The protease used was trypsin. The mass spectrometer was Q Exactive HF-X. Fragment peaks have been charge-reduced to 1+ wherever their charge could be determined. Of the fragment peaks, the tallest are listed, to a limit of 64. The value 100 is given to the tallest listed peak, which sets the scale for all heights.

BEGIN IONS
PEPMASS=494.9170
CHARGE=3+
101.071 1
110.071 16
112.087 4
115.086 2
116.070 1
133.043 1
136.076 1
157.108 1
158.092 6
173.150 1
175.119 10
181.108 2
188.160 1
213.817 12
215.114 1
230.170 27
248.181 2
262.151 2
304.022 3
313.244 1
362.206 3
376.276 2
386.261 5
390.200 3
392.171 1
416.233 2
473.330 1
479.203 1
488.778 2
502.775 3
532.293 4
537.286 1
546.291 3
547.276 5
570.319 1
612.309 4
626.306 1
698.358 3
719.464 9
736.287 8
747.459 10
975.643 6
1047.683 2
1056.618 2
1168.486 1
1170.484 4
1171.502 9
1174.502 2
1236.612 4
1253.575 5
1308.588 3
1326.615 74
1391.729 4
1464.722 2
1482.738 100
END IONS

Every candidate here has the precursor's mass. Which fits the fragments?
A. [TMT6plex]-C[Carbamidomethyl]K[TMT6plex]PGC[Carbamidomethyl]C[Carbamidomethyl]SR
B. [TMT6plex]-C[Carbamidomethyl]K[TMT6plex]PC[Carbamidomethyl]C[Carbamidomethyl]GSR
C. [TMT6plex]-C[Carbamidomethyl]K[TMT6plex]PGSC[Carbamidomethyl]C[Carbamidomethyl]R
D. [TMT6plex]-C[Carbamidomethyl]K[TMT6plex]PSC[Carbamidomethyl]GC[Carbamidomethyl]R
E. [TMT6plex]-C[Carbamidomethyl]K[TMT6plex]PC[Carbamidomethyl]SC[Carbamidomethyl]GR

The peptide is [TMT6plex]-C[Carbamidomethyl]K[TMT6plex]PC[Carbamidomethyl]SC[Carbamidomethyl]GR (E).

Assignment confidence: firm
Annotation: 175.119 y1; 392.171 y3; 479.203 y4; 736.287 y6; 547.276 y7^2+; 390.200 b1; 747.459 b2; 502.775 b4^2+; 546.291 b5^2+; 626.306 b6^2+; 157.108 y1-18; 158.092 y1-17; 215.114 y2-17; 537.286 b5-18^2+; 362.206 a1; 719.464 a2; 1482.738 prec; 112.087 imm R-17; 133.043 imm C(cam); 230.170 tag ion